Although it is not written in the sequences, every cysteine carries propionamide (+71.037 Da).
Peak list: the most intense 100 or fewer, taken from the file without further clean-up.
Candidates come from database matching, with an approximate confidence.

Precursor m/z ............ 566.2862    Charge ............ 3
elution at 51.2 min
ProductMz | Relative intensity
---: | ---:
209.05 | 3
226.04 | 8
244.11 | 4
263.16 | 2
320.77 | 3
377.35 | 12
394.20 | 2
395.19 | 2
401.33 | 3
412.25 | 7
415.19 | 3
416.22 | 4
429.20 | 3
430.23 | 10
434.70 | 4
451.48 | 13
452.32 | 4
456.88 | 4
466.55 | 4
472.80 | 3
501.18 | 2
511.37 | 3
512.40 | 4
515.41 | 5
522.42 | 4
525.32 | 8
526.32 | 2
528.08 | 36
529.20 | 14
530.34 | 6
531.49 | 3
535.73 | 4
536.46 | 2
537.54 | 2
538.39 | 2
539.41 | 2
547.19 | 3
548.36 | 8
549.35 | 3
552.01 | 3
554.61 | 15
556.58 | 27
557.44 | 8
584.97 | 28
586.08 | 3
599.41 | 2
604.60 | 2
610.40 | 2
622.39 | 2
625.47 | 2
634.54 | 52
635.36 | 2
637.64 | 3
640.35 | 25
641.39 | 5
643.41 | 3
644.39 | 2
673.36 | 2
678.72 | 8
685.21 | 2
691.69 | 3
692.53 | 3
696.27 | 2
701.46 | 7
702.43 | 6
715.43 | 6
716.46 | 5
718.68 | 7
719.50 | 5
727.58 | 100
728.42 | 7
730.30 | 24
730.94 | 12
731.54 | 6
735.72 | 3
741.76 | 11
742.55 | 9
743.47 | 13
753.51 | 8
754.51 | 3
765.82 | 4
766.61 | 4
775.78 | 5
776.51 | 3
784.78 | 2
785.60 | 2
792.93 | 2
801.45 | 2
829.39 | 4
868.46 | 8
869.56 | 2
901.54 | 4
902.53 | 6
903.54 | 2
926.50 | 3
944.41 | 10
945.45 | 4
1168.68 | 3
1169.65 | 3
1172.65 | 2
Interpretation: DKWVGGWDIDLQHK [0.99]
Modified residues: none
Calculated monoisotopic mass: 1695.8369 Da
Share of listed intensity explained: 52%
Order not fixed by the main ion series: D1-K2, G6-W7, L11-K14
Annotated peaks:
y4	525.32
y5	640.35
y6	753.51
y6^2	377.35
y7	868.46
y7^2	434.70
y9^2	556.58
y10	1168.68
y10^2	584.97
y11^2	634.54
y12^2	727.58
b2	244.11
b3	430.23
b7	829.39
b7^2	415.19
b8	944.41
y3-H2O	394.20
y3-NH3	395.19
y5-H2O	622.39
b2-H2O	226.04
y8^2 or y13^3	528.08
y4 13C	526.32
y5 13C	641.39
y6 13C	754.51
y7 13C	869.56
b8 13C	945.45
y10 13C	1169.65

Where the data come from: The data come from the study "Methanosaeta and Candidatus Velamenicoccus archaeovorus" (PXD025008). Differential ultracentrifugation (10 000 S and 100 S), protein extraction, SDS-PAGE with 10 slices per lane, in-gel trypsin digestion, C18 ZipTip cleanup, Easy-nLC II nano-HPLC with LTQ Orbitrap Velos MS/MS. Protein digestion was performed with trypsin. Note that the data were acquired on LTQ Orbitrap Velos with CID fragmentation. Fragment m/z values are accurate only to about 0.5.